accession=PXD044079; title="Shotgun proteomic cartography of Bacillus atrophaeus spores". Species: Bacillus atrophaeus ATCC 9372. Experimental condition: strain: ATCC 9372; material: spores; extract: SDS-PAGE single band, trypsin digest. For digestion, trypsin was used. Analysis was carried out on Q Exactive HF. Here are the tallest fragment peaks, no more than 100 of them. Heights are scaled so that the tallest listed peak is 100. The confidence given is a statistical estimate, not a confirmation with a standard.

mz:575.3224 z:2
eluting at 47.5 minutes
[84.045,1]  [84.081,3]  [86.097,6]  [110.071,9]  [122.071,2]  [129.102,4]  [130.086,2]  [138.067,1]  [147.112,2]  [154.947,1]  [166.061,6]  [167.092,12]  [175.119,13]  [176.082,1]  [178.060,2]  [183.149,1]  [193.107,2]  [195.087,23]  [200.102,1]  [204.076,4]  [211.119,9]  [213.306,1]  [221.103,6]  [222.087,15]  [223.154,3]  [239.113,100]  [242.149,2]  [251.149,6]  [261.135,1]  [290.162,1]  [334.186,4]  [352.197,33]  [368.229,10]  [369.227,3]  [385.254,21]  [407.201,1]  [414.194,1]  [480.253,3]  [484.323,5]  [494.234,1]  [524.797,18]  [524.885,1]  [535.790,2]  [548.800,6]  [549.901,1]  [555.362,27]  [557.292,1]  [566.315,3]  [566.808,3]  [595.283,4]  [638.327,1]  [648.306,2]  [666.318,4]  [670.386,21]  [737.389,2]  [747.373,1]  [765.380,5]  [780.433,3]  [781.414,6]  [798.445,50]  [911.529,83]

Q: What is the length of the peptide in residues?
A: 10 amino acid residues.

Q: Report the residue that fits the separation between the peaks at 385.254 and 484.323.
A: The step is 99.069; valine (V) has residue mass 99.068 and matches it.

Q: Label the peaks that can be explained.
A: b2 (239.113), y8 (911.529), y7 (798.445), b3 (352.197), y5 (555.362), y6 (670.386), y3 (385.254), y9(2+) (524.797), y1 (175.119), y3-NH3 (368.229), a2 (211.119), Imm-H (110.071), Imm-L/I (86.097), int HL (251.149), y7-NH3 (781.414), b2-H2O (221.103), y4 (484.323), b7 (765.380), b3-H2O (334.186), b5 (595.283), b6 (666.318), y7-H2O (780.433), int HL-CO (223.154), b4 (480.253), prec-H2O(2+) (566.315), prec-NH3(2+) (566.808), int LQ (242.149), b6-H2O (648.306), a7 (737.389), int HLQD (494.234), a6 (638.327), b7-H2O (747.373), Imm-Q-NH3 (84.045)

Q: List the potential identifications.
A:
1. THLQDAVPIR, confident, 99%

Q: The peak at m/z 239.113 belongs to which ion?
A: At m/z 239.113 the ion is b2, which denotes the first 2 residues (TH), charge 1+.

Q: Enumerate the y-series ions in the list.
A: y1, y3, y4, y5, y6, y7, y8 and y9.